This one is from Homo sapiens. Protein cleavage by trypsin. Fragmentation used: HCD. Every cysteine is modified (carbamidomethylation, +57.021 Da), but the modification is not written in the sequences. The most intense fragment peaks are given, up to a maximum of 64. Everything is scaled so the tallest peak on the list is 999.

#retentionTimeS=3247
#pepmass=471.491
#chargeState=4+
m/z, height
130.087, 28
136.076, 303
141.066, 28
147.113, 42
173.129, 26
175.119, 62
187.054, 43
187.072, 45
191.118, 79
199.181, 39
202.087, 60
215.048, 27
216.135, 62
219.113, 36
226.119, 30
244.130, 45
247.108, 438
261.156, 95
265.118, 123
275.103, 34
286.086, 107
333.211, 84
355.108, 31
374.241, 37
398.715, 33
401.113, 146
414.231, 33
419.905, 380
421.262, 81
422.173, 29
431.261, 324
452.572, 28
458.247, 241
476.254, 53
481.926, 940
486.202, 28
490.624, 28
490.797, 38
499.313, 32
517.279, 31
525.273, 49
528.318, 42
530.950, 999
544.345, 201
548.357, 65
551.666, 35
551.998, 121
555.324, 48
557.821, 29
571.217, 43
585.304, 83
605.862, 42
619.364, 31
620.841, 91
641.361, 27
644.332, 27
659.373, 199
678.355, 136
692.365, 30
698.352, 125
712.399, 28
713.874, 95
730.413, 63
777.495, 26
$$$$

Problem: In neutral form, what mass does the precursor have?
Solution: First m/z − 1.00728, then × 4: 1881.935 Da.

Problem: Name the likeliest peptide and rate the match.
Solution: EYFADMERHRILFR, 0.99

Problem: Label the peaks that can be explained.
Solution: y12+++ = 530.950, y11+++ = 481.926, y9+++ = 419.905, imm(Y) = 136.076, y10+++ = 458.247, y10-NH3++ = 678.355, a2 = 265.118, y11-NH3++ = 713.874, y9-NH3++ = 620.841, y7+++ = 333.211, y13+++ = 585.304, y6++ = 421.262, internal-FA-CO = 191.118, y4 = 548.357, y1 = 175.119, y8-NH3++ = 555.324, internal-AD = 187.072, y7-NH3++ = 490.797, internal-ILF = 374.241, internal-FA = 219.113, b2-H2O = 275.103, y7++ = 499.313, b3-H2O = 422.173

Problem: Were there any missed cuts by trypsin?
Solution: 2 missed: after R8 and R10.